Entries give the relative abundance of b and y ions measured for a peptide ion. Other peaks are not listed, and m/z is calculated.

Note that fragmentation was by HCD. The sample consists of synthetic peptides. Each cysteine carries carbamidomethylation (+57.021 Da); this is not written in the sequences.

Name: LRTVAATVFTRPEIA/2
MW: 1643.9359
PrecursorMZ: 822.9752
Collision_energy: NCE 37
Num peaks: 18
203.139 18 y2
270.192 77 b2
371.240 19 b3
429.234 53 y4
608.862 74 b11(2+)
713.430 31 b7
721.909 71 b13(2+)
766.433 19 y14(2+)
778.451 26 b14(2+)
812.499 65 b8
833.452 27 y7
959.567 31 b9
1033.568 74 y9
1060.615 19 b10
1104.605 61 y10
1175.642 100 y11
1274.710 32 y12
1375.758 90 y13

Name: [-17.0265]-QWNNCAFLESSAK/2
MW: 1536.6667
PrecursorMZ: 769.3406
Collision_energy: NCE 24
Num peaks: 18
147.113 17 y1
218.150 14 y2
298.119 16 b2
305.182 20 y3
392.214 62 y4
412.162 20 b3
521.257 59 y5
526.204 36 b4
563.763 9 y10(2+)
620.785 22 y11(2+)
634.341 89 y6
686.235 66 b5
757.272 22 b6
781.409 86 y7
852.446 100 y8
904.341 16 b7
1012.477 48 y9
1126.520 21 y10

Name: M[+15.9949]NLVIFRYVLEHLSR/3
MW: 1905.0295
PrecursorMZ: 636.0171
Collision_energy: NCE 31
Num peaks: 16
175.119 10 y1
256.651 3 y4(2+)
262.086 30 b2
375.170 20 b3
377.714 2 y6(2+)
512.294 15 y4
586.830 3 y9(2+)
641.337 10 y5
660.365 27 y10(2+)
716.907 71 y11(2+)
754.421 14 y6
766.441 100 y12(2+)
822.983 50 y13(2+)
853.489 2 y7
880.004 26 y14(2+)
1016.552 4 y8

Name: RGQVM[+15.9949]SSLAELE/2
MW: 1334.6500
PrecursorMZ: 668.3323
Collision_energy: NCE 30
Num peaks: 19
148.060 31 y1
261.145 59 y2
338.166 2 b6(2+)
342.188 2 b3
381.682 7 b7(2+)
390.187 4 y3
438.224 13 b8(2+)
441.257 6 b4
461.224 1 y4
473.742 27 b9(2+)
538.264 12 b10(2+)
588.292 9 b5
594.806 1 b11(2+)
675.324 5 b6
762.356 16 b7
875.440 34 b8
946.477 40 b9
1075.520 100 b10
1188.604 6 b11

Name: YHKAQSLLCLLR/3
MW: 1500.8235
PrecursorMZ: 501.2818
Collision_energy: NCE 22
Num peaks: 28
175.119 9 y1
281.163 16 y4(2+)
288.203 10 y2
301.130 24 b2
314.664 3 b5(2+)
337.705 28 y5(2+)
358.180 8 b6(2+)
394.247 5 y6(2+)
401.287 22 y3
414.722 64 b7(2+)
429.224 2 b3
437.763 2 y7(2+)
471.264 55 b8(2+)
500.262 2 b4
551.279 13 b9(2+)
561.318 100 y4
601.358 50 y10(2+)
607.821 7 b10(2+)
628.320 7 b5
664.363 4 b11(2+)
669.887 26 y11(2+)
674.402 67 y5
715.352 4 b6
787.486 6 y6
828.436 11 b7
874.518 7 y7
941.520 4 b8
1073.614 1 y9

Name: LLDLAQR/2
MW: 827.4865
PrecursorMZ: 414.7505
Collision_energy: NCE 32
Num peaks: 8
175.119 13 y1
227.175 8 b2
303.178 4 y2
342.202 7 b3
374.215 14 y3
487.299 38 y4
602.326 100 y5
715.410 27 y6

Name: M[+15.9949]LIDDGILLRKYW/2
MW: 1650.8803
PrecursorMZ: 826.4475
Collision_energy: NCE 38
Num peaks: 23
205.097 15 y1
261.127 83 b2
368.160 11 y2
374.211 62 b3
439.766 2 y6(2+)
489.238 4 b4
496.255 17 y3
524.819 4 y8(2+)
582.332 4 y9(2+)
604.265 1 b5
639.846 3 y10(2+)
652.357 23 y4
661.286 3 b6
696.388 2 y11(2+)
752.930 1 y12(2+)
765.441 25 y5
878.525 48 y6
991.609 9 y7
1048.630 100 y8
1163.657 47 y9
1278.684 69 y10
1391.768 39 y11
1504.852 4 y12

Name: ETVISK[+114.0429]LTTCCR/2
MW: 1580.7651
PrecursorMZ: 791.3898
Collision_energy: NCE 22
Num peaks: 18
175.119 8 y1
231.098 6 b2
330.166 38 b3
335.150 9 y2
443.250 24 b4
495.180 26 y3
570.268 23 y8(2+)
596.228 38 y4
626.810 41 y9(2+)
676.345 33 y10(2+)
697.276 63 y5
810.360 50 y6
885.504 22 b7
986.552 13 b8
1052.498 24 y7
1087.599 12 b9
1139.530 100 y8
1252.614 24 y9

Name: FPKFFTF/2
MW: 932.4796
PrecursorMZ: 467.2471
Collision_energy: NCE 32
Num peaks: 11
166.086 100 y1
245.128 9 b2
267.134 33 y2
373.223 25 b3
384.708 7 b6(2+)
393.713 27 y6(2+)
520.292 29 b4
667.360 14 b5
689.366 13 y5
768.408 24 b6
786.419 32 y6

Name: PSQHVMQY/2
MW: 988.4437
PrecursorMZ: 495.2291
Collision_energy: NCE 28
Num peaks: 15
182.081 100 y1
185.092 10 b2
225.608 3 b4(2+)
275.143 25 b5(2+)
310.140 42 y2
313.151 12 b3
340.663 15 b6(2+)
404.692 36 b7(2+)
441.180 20 y3
450.210 64 b4
549.278 92 b5
677.308 3 y5
680.318 53 b6
808.377 12 b7
892.398 5 y7